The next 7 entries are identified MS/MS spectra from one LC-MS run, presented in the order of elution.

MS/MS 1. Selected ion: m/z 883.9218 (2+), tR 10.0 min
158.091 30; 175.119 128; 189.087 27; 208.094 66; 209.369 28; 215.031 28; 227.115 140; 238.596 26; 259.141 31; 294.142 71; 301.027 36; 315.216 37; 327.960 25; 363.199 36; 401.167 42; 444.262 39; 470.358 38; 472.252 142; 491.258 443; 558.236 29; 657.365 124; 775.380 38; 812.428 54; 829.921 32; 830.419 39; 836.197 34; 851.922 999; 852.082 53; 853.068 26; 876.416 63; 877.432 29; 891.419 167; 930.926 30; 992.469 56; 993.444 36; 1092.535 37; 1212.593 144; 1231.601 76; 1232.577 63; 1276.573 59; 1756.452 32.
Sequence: SRVEGM[Oxidation]VTPSTDQSTR
P(correct): 0.90
Modified residues: oxidation on M6 | Theoretical neutral mass: 1765.8265 Da | Error: +1.5 ppm
Peak assignments: 175.12: y1, 363.20: y3, 491.26: y4, 891.42: y8, 992.47: y9, 472.25: b4, 775.38: b7, 158.09: y1-NH3, 259.14: y2-NH3, 1231.60: y12-CH4SO, 227.12: b2-NH3, 812.43: b8-CH4SO, 1212.59: b12-CH4SO, 315.22: a3, 851.92: precursor-CH4SO++, 401.17: int. PSTD

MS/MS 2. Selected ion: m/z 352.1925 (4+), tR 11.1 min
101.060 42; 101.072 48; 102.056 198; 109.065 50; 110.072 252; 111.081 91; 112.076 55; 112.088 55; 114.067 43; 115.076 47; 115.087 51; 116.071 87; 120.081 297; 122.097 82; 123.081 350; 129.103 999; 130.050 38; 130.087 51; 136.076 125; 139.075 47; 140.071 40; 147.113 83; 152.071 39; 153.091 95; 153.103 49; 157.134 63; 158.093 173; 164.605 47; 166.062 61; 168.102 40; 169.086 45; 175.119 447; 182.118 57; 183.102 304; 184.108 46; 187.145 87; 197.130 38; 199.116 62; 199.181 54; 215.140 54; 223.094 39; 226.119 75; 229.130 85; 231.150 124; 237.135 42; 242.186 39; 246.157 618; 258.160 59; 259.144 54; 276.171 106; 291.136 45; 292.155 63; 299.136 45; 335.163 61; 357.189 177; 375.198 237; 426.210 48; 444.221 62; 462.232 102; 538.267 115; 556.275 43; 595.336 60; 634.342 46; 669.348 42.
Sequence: KFPSNKELSEAR
P(correct): 0.90
Modified residues: none | Theoretical neutral mass: 1404.7361 Da | Error: +3.4 ppm
Peak assignments: 175.12: y1, 246.16: y2, 375.20: y3, 462.23: y4, 276.17: b2, 158.09: y1-NH3, 229.13: y2-NH3, 357.19: y3-H2O, 444.22: y4-H2O, 258.16: b2-H2O, 259.14: b2-NH3, 299.14: int. PSN, 556.28: int. PSNKE, 102.06: E immonium, 112.09: R-NH3 immonium, 120.08: F immonium

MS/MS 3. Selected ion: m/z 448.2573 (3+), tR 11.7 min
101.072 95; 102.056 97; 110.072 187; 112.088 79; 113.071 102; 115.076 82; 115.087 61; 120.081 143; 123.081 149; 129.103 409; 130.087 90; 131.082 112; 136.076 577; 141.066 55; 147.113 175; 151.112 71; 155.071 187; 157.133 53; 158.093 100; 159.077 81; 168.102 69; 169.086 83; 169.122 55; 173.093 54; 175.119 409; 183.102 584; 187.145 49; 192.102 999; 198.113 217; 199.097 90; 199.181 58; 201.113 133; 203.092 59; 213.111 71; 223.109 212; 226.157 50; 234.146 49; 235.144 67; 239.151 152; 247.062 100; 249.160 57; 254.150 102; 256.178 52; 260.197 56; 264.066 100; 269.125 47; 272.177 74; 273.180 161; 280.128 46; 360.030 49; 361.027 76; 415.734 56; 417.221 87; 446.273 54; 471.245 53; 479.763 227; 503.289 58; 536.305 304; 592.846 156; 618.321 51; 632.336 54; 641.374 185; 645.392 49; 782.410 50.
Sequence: GTLLQNNRGTIR
P(correct): 0.99
Modified residues: none | Theoretical neutral mass: 1341.7477 Da | Error: +1.8 ppm
Peak assignments: 175.12: y1, 446.27: y4, 415.73: y7++, 479.76: y8++, 536.31: y9++, 592.85: y10++, 159.08: b2, 158.09: y1-NH3, 141.07: b2-H2O, 254.15: b3-H2O, 131.08: a2, 101.07: Q immonium, 112.09: R-NH3 immonium

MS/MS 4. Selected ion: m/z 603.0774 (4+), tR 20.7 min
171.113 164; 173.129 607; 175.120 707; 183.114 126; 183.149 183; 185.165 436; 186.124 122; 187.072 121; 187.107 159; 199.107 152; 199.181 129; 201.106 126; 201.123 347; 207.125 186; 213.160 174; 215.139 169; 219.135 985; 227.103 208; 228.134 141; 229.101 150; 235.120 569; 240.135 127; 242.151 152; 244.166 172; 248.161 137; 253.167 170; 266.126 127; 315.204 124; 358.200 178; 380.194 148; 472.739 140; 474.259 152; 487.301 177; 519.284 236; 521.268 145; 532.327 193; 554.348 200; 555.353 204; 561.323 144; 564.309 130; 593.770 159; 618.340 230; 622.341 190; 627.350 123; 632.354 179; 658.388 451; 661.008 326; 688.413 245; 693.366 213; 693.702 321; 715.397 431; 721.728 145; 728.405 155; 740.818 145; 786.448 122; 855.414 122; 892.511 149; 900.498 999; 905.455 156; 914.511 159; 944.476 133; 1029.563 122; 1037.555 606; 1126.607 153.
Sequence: LRVYVGPDHPHQAQRPEPISL
P(correct): 0.90
Modified residues: none | Theoretical neutral mass: 2408.2713 Da | Error: +3.8 ppm
Peak assignments: 219.14: y2, 532.33: b4, 688.41: b6, 900.50: b8, 1037.56: b9, 519.28: b9++, 661.01: b17+++, 693.37: b18+++, 201.12: y2-H2O, 253.17: b2-NH3, 693.70: b18+++ 13C

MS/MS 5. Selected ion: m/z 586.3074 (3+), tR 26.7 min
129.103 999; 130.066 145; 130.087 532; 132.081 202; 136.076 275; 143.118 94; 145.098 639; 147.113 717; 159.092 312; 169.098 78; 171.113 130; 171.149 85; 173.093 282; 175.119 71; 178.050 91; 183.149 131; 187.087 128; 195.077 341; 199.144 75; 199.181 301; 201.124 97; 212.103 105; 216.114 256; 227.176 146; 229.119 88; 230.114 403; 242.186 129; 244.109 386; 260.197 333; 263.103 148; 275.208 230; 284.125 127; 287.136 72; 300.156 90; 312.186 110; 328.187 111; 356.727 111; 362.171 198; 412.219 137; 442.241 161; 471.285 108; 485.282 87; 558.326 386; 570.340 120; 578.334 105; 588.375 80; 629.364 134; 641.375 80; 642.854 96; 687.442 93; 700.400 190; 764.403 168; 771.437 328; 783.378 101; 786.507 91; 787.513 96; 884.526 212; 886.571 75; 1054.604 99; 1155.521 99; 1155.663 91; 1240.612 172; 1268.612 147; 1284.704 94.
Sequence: TQGWETSFRYQIIK
P(correct): 0.99
Modified residues: none | Theoretical neutral mass: 1755.8944 Da | Error: +3.4 ppm
Peak assignments: 147.11: y1, 260.20: y2, 1054.60: y8, 1155.66: y9, 578.33: y9++, 1284.70: y10, 642.85: y10++, 764.40: y12++, 230.11: b2, 287.14: b3, 129.10: y1-H2O, 130.09: y1-NH3, 242.19: y2-H2O, 212.10: b2-H2O, 136.08: Y immonium, 159.09: W immonium

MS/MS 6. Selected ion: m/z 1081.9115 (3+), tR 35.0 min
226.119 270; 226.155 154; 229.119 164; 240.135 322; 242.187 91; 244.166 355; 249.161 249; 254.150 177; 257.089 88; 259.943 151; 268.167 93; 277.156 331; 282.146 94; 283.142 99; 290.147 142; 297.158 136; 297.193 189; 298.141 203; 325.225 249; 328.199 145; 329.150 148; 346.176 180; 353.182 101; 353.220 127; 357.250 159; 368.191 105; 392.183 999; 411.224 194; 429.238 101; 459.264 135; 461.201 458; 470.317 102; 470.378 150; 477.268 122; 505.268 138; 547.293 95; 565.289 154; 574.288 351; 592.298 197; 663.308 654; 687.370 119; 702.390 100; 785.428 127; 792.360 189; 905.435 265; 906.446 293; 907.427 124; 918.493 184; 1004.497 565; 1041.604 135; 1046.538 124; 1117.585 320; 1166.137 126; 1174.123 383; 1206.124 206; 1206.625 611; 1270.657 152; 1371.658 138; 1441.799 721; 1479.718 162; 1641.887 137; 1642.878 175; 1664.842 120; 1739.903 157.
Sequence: YLDLSIKPPSAQM[Oxidation]AAAEPVKIVIEPFEDR
P(correct): 0.90
Modified residues: oxidation on M13 | Theoretical neutral mass: 3242.6897 Da | Error: +7.1 ppm
Peak assignments: 290.15: y2, 663.31: y5, 792.36: y6, 905.44: y7, 1004.50: y8, 1117.59: y9, 1441.80: y12, 1641.89: y14, 1206.12: y22++, 277.16: b2, 392.18: b3, 505.27: b4, 592.30: b5, 1174.12: y22-CH4SO++, 574.29: b5-H2O, 687.37: b6-H2O, 249.16: a2, 477.27: a4, 282.15: int. PPS, 298.14: int. AEP, 325.23: int. PVK, 353.18: int. PPSA, 429.24: int. LDLS, 906.45: y7 13C, 1642.88: y14 13C

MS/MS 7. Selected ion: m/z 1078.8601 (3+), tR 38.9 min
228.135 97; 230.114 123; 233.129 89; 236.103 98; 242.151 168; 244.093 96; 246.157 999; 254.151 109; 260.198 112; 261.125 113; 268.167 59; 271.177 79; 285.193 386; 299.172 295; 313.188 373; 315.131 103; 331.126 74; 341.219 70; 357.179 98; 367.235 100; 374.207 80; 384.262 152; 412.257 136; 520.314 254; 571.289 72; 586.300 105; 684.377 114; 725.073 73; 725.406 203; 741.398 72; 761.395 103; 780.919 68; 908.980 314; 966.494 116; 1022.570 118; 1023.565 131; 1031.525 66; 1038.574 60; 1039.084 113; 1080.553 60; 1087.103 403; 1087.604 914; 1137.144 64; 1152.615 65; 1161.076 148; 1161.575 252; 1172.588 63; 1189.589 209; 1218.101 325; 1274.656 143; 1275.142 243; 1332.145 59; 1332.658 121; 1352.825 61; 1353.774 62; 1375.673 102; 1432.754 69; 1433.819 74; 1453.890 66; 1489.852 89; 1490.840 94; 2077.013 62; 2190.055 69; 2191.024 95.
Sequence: AVADQSDLGGPYEDAWSALVNLGYRPQDAR
P(correct): 0.90
Modified residues: none | Theoretical neutral mass: 3233.5378 Da | Error: +6.4 ppm
Peak assignments: 246.16: y2, 586.30: y5, 908.98: y16++, 966.49: y17++, 1161.08: y20++, 1218.10: y22++, 1274.66: y23++, 1332.15: y24++, 1375.67: y25++, 242.15: b3, 357.18: b4, 1172.59: y10-NH3, 228.14: int. LGG, 315.13: int. ADQ, 331.13: int. DQS, 1161.58: y20++ 13C

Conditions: Sampled organism(s): Nitrospira moscoviensis. Conditions of this sample: strain: M-1; genome: NZ_CP011801.1; material: cells; medium: NOB mineral salts medium with nitrite; setting: membrane bioreactor, steady state; extract: membrane protein fraction (DDM solubilised). The sample was digested using trypsin. Acquisition instrument: Q Exactive.